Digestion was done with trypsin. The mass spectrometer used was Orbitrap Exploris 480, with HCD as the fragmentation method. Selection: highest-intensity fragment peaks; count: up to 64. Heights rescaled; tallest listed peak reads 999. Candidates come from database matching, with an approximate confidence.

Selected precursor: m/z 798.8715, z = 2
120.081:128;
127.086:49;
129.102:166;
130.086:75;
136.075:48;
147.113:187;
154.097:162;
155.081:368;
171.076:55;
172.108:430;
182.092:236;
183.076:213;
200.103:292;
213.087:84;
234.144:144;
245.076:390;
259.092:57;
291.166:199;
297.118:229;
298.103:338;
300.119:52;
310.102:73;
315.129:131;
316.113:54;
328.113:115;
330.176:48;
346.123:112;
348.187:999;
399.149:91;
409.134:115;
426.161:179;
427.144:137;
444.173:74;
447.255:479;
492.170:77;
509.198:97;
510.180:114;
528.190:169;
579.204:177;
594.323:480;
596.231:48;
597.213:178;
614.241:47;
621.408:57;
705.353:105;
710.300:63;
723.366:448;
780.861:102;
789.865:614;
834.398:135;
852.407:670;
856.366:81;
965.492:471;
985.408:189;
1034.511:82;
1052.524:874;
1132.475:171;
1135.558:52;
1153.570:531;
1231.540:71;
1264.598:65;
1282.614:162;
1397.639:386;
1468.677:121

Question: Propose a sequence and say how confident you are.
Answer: QADETSLEEFVGGSK (99%)

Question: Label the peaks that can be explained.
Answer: 120.081 [immonium F]; 129.102 [y1-H2O]; 130.086 [y1-NH3]; 147.113 [y1]; 172.108 [a2]; 182.092 [b2-H2O]; 183.076 [b2-NH3]; 200.103 [b2]; 234.144 [y2]; 245.076 [int DE]; 259.092 [int EE]; 291.166 [y3]; 297.118 [b3-H2O]; 298.103 [b3-NH3]; 315.129 [b3]; 316.113 [int ADE]; 328.113 [int DET-H2O]; 330.176 [y4-H2O]; 346.123 [int DET]; 348.187 [y4]; 426.161 [b4-H2O]; 427.144 [b4-NH3]; 444.173 [b4]; 447.255 [y5]; 528.190 [b5-NH3]; 594.323 [y6]; 614.241 [b6-H2O]; 705.353 [y7-H2O]; 723.366 [y7]; 789.865 [prec-H2O++]; 834.398 [y8-H2O]; 852.407 [y8]; 856.366 [b8-H2O]; 965.492 [y9]; 985.408 [b9-H2O]; 1034.511 [y10-H2O]; 1052.524 [y10]; 1132.475 [b10-H2O]; 1135.558 [y11-H2O]; 1153.570 [y11]; 1231.540 [b11-H2O]; 1264.598 [y12-H2O]; 1282.614 [y12]; 1397.639 [y13]; 1468.677 [y14]

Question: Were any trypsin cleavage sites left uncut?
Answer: No missed sites.